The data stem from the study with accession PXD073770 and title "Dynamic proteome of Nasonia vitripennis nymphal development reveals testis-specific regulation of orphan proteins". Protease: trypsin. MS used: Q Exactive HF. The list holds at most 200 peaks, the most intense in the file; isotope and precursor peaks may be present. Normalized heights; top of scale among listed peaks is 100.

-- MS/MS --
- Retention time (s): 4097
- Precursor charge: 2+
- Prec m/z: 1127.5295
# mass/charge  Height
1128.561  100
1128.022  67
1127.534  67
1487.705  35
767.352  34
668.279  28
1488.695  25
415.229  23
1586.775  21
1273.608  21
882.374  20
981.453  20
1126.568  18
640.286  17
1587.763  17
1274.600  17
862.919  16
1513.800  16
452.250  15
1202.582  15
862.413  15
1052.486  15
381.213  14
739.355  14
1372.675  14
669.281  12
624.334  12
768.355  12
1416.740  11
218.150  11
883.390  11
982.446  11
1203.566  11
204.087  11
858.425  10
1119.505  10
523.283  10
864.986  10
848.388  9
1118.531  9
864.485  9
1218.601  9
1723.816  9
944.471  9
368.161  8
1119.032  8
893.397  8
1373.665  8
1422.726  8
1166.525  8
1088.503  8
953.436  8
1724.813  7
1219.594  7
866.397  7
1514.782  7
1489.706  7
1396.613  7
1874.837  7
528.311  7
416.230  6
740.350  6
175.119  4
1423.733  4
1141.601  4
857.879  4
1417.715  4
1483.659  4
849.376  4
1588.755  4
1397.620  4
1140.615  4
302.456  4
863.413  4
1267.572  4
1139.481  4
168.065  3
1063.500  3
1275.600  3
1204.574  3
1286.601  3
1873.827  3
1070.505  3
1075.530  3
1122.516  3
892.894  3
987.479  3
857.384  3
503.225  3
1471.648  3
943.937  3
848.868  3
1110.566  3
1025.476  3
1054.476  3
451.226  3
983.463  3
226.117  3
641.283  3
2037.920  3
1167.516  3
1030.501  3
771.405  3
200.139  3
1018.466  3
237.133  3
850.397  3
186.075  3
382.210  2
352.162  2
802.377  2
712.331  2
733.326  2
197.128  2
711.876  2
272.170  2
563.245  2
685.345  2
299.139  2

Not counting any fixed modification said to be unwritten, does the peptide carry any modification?
Negative.

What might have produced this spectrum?
FGYYHVDVANTESFTAAYAK
Assignment confidence: 99%

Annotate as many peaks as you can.
200.139 [y2-H2O] | 218.150 [y2] | 237.133 [HV internal] | 352.162 [HVD internal] | 368.161 [b3] | 381.213 [y3] | 452.250 [y4] | 523.283 [y5] | 624.334 [y6] | 640.286 [a5] | 668.279 [b5] | 669.281 [b5 isotope] | 733.326 [b13-H2O^2] | 739.355 [a6] | 767.352 [b6] | 768.355 [b6 isotope] | 771.405 [y7] | 857.384 [b15-H2O^2] | 857.879 [b15-NH3^2] | 858.425 [y8] | 862.413 [y16^2] | 862.919 [y16^2 isotope] | 866.397 [b15^2] | 882.374 [b7] | 892.894 [b16-H2O^2] | 893.397 [b16-NH3^2] | 943.937 [y17^2] | 981.453 [b8] | 987.479 [y9] | 1025.476 [y18^2] | 1052.486 [b9] | 1054.476 [b19^2] | 1070.505 [y10-H2O] | 1118.531 [p-H2O^2] | 1119.032 [p-H2O^2 isotope] | 1166.525 [b10] | 1202.582 [y11] | 1267.572 [b11] | 1273.608 [y12] | 1372.675 [y13] | 1396.613 [b12] | 1397.620 [b12 isotope] | 1483.659 [b13] | 1487.705 [y14] | 1586.775 [y15] | 1723.816 [y16] | 1724.813 [y16 isotope] | 1873.827 [b17] | 1874.837 [b17 isotope]